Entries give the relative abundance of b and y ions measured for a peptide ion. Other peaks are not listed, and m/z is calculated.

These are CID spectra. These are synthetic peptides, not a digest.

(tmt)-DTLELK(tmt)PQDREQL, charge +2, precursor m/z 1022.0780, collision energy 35
345.1971 (16) b1
446.2448 (8) b2
545.3042 (54) y4
559.3289 (11) b3
579.8604 (4) b6(2+)
621.8538 (3) y8(2+)
660.3311 (8) y5
678.3959 (16) y9(2+)
688.3715 (37) b4
692.4160 (2) b8(2+)
742.9172 (10) y10(2+)
749.9295 (16) b9(2+)
788.3897 (5) y6
799.4592 (7) y11(2+)
801.4556 (17) b5
827.9800 (21) b10(2+)
849.9830 (100) y12(2+)
885.4424 (95) y7
892.5013 (32) b11(2+)
956.5306 (69) b12(2+)
1158.7135 (65) b6
1242.7003 (23) y8
1255.7662 (2) b7
1355.7844 (28) y9
1383.8248 (4) b8
1484.8270 (10) y10
1498.8517 (51) b9
1597.9111 (3) y11
1698.9587 (15) y12

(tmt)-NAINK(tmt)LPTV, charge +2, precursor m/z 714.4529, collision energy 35
316.1867 (5) y3
344.2131 (6) b1
415.2502 (8) b2
429.2708 (1) y4
500.3212 (32) b5(2+)
528.3343 (8) b3
542.8500 (21) y8(2+)
556.8632 (100) b6(2+)
605.3896 (5) b7(2+)
642.3773 (10) b4
655.9135 (23) b8(2+)
786.5287 (3) y5
900.5716 (10) y6
999.6351 (4) b5
1013.6556 (5) y7
1084.6927 (6) y8
1112.7192 (11) b6

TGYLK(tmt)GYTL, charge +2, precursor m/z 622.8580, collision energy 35
233.1496 (15) y2
322.1397 (11) b3
396.2129 (5) y3
405.7498 (2) y5(2+)
425.2552 (2) b6(2+)
435.2238 (22) b4
453.2344 (5) y4
462.2918 (14) y6(2+)
506.7869 (24) b7(2+)
543.8235 (46) y7(2+)
557.3107 (100) b8(2+)
572.3342 (8) y8(2+)
792.4817 (33) b5
810.4922 (18) y5
849.5032 (8) b6
923.5764 (9) y6
1012.5665 (29) b7
1086.6396 (12) y7

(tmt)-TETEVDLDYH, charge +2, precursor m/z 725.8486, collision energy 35
319.1401 (31) y2
331.2179 (1) b1
434.1670 (6) y3
460.2605 (4) b2
547.2511 (17) y4
561.3082 (2) b3
662.2780 (6) y5
690.3508 (17) b4
761.3464 (5) y6
789.4192 (16) b5
904.4461 (57) b6
991.4367 (4) y8
1017.5302 (16) b7
1120.4794 (1) y9
1132.5571 (100) b8
1295.6205 (60) b9

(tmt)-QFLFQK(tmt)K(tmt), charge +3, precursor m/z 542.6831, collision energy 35
188.6415 (2) y1(2+)
358.2288 (19) b1
367.2704 (5) y2(2+)
376.2757 (18) y1
431.2997 (12) y3(2+)
505.2972 (43) b2
561.3760 (25) y5(2+)
618.3813 (15) b3
625.8867 (14) b6(2+)
634.9102 (100) y6(2+)
733.5336 (18) y2
765.4497 (7) b4
861.5922 (3) y3
893.5082 (4) b5
1008.6606 (2) y4
1121.7446 (1) y5

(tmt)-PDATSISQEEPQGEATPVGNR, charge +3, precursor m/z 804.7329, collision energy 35
289.1619 (1) y2
346.1833 (13) y3
442.2499 (7) b2
445.2518 (3) y4
513.2870 (6) b3
514.7596 (3) y10(2+)
542.3045 (100) y5
563.2860 (71) y11(2+)
614.3347 (8) b4
627.8073 (5) y12(2+)
643.3522 (35) y6
701.3668 (8) b5
714.3893 (22) y7
814.4508 (40) b6
843.4319 (10) y8
856.4159 (2) y16(2+)
899.9319 (1) y17(2+)
900.4534 (20) y9
901.4828 (24) b7
950.4557 (1) y18(2+)
985.9743 (2) y19(2+)
1028.5120 (4) y10
1029.5414 (13) b8
1125.5647 (29) y11
1158.5840 (14) b9
1254.6073 (4) y12
1287.6266 (54) b10
1384.6793 (1) b11
1512.7379 (2) b12

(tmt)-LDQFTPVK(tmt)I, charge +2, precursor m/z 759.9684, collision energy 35
343.2543 (15) b1
458.2812 (93) b2
489.3598 (23) y2
586.3398 (23) b3
588.4282 (4) y3
685.4810 (85) y4
694.4211 (100) b8(2+)
733.4082 (29) b4
786.5287 (30) y5
834.4559 (40) b5
931.5087 (4) b6
933.5970 (22) y6
1030.5770 (14) b7
1061.6556 (58) y7
1176.6826 (25) y8

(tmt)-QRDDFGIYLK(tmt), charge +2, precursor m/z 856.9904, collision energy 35
358.2288 (4) b1
376.2757 (31) y1
474.7405 (1) b6(2+)
489.3598 (17) y2
514.3299 (8) b2
531.2825 (5) b7(2+)
542.8157 (8) y7(2+)
600.3291 (2) y8(2+)
612.8141 (6) b8(2+)
629.3568 (100) b3
652.4232 (21) y3
669.3562 (8) b9(2+)
678.3797 (6) y9(2+)
744.3838 (85) b4
765.5072 (7) y4
822.5287 (14) y5
891.4522 (6) b5
948.4736 (6) b6
969.5970 (87) y6
1061.5577 (11) b7
1084.6240 (34) y7
1199.6510 (8) y8
1224.6211 (13) b8
1337.7051 (23) b9
1355.7521 (7) y9

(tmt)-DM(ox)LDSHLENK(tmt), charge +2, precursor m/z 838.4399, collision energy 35
345.1971 (9) b1
376.2757 (9) y1
490.3187 (9) y2
619.3613 (6) y3
666.3450 (3) y9(2+)
720.3436 (16) b4
732.4453 (6) y4
807.3756 (100) b5
869.5042 (3) y5
956.5363 (25) y6
1186.5612 (3) b8
1331.6826 (3) y9

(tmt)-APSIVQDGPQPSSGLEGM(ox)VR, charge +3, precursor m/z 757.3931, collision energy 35
274.1874 (3) y2
301.2073 (6) b1
398.2601 (6) b2
421.2228 (3) y3
432.7158 (1) y8(2+)
478.2442 (18) y4
485.2921 (4) b3
524.7582 (71) y10(2+)
588.7875 (3) y11(2+)
598.3762 (22) b4
607.2868 (19) y5
637.3139 (43) y12(2+)
665.8246 (38) y13(2+)
697.4446 (58) b5
720.3709 (18) y6
723.3381 (38) y14(2+)
777.3923 (18) y7
787.3674 (16) y15(2+)
825.5032 (39) b6
836.9016 (4) y16(2+)
864.4244 (17) y8
893.4436 (3) y17(2+)
936.9597 (6) y18(2+)
940.5301 (27) b7
951.4564 (8) y9
985.4860 (4) y19(2+)
997.5516 (38) b8
1048.5092 (100) y10
1176.5677 (3) y11
1222.6630 (32) b10
1273.6205 (4) y12
1330.6420 (3) y13
1445.6689 (1) y14

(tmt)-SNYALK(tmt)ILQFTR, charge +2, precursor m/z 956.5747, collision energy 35
317.2022 (8) b1
423.2350 (17) y3
431.2452 (23) b2
551.2936 (42) y4
567.8635 (29) y7(2+)
594.3085 (44) b3
624.4055 (35) y8(2+)
659.9241 (12) y9(2+)
664.3777 (52) y5
665.3456 (65) b4
681.4315 (46) b8(2+)
741.4557 (17) y10(2+)
745.4608 (100) b9(2+)
777.4617 (71) y6
778.4297 (58) b5
798.4772 (17) y11(2+)
818.9950 (58) b10(2+)
869.5188 (100) b11(2+)
1134.7196 (67) y7
1135.6876 (88) b6
1247.8037 (62) y8
1248.7716 (67) b7
1318.8408 (60) y9
1361.8557 (54) b8
1481.9042 (33) y10
1489.9143 (31) b9
1595.9470 (35) y11
1636.9827 (19) b10
1738.0304 (54) b11